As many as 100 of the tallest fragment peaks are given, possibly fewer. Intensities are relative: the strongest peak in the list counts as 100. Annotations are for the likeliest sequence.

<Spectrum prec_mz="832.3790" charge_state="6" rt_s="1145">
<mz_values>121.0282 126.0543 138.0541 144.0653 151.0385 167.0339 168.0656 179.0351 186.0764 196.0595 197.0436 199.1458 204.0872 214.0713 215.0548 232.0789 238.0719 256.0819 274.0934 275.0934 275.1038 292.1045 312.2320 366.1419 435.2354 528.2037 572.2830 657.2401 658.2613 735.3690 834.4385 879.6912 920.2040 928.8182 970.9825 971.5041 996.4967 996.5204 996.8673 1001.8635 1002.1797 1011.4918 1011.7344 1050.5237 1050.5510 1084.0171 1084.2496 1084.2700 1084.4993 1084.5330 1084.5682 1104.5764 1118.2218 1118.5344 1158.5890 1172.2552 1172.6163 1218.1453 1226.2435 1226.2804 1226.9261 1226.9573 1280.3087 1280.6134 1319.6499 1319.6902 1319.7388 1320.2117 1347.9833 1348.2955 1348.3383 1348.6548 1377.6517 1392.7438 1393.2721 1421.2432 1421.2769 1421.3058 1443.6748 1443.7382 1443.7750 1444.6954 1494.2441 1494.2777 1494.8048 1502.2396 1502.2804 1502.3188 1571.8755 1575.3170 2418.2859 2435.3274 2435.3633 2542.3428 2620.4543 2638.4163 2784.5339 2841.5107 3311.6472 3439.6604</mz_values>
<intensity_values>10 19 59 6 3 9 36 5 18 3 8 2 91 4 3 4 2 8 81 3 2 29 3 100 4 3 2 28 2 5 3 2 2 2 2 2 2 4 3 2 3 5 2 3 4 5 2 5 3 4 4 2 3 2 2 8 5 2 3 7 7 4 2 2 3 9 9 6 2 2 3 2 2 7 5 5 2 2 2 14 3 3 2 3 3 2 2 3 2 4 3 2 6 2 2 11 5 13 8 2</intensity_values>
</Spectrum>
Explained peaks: 435.2354 = y3 +PYR, 572.2830 = y4 +H, 735.3690 = y5 +Y, 834.4385 = y6 +V, 1084.5682 = y8 +IH, 1443.7382 = y11 +PFD, 199.1458 = b2 +VV, 312.2320 = b3 +L, 138.0541 = HexNAc fragment oxonium, 144.0653 = HexNAc fragment oxonium, 168.0656 = HexNAc-2H2O oxonium, 186.0764 = HexNAc-H2O oxonium, 204.0872 = HexNAc oxonium, 274.0934 = NeuAc-H2O oxonium, 292.1045 = NeuAc oxonium, 366.1419 = HexHexNAc oxonium, 657.2401 = HexHexNAcNeuAc oxonium, 928.8182 = Y1+Fuc+++, 996.5204 = Y2+Fuc+++, 1218.1453 = Y0++, 1319.6902 = Y1++, 1392.7438 = Y1+Fuc++, 1421.2432 = Y2++, 1494.2777 = Y2+Fuc++, 1502.2396 = Y3++, 2435.3274 = Y0, 2638.4163 = Y1, 2841.5107 = Y2
What it could be:
* VVLVN[+2553.9097]TTHKPFDIHVYHPYR (high, 90%)
Intensity explained: 67%
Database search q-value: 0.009
Precursor neutral mass: 4988.230 Da

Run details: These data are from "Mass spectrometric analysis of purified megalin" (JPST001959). The sample was obtained from Rattus rattus. Experimental condition: extract: purified megalin with co-purified proteins. The proteins had been digested by trypsin. The instrument was TripleTOF 5600.